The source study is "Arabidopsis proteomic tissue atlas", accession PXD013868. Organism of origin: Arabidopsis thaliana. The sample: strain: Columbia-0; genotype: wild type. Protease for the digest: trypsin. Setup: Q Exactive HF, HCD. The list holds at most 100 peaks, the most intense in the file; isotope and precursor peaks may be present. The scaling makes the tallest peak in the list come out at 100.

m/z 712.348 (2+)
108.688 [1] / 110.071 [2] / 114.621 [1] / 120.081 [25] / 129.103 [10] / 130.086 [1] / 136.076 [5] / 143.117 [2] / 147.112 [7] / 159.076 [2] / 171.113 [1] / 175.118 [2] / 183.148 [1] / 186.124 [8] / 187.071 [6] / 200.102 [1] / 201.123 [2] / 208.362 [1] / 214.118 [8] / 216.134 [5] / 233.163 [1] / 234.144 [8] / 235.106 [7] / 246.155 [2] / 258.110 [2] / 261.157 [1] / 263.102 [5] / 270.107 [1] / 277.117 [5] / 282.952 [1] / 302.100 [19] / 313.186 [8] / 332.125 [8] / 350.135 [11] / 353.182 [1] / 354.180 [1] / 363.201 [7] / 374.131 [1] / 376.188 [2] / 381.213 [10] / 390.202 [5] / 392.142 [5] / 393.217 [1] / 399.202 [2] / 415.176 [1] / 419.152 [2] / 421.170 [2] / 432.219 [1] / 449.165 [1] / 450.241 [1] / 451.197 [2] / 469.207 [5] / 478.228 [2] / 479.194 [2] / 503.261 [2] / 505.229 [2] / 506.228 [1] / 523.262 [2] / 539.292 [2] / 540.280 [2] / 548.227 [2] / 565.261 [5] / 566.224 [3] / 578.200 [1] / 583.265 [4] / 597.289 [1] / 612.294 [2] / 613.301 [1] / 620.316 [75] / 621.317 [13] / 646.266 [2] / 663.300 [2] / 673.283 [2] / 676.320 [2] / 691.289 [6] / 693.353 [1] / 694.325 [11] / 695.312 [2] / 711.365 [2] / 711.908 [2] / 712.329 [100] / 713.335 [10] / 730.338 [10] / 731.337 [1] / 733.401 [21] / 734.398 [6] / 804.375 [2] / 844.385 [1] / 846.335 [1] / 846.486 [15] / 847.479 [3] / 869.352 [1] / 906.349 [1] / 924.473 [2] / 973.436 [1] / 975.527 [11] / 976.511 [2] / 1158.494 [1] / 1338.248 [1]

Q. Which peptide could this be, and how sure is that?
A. {"GQ[+0.9840]DFELLPFGSGR": "firm"}

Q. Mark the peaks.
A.
* 175.118 = y1
* 376.188 = y4
* 523.262 = y5
* 620.316 = y6
* 733.401 = y7
* 846.486 = y8
* 975.527 = y9
* 187.071 = b2
* 302.100 = b3
* 449.165 = b4
* 578.200 = b5
* 691.289 = b6
* 804.375 = b7
* 673.283 = b6-H2O
* 159.076 = a2
* 421.170 = a4
* 663.300 = a6
* 235.106 = internal DF-CO
* 263.102 = internal DF
* 277.117 = internal FE
* 390.202 = internal FEL
* 392.142 = internal Q[+0.9840]DF
* 505.229 = internal DFEL
* 120.081 = Imm-F
* 506.228 = internal DFEL 13C
* 621.317 = y6 13C
* 734.398 = y7 13C

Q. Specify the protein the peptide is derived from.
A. Cytochrome P450 83B1 (CYP83B1, O65782), residues 426 to 438 (shared; other genes: 2).

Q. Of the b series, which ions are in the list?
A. b2, b3, b4, b5, b6 and b7.

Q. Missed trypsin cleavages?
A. It has none.

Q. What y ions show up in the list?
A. y1, y4, y5, y6, y7, y8 and y9.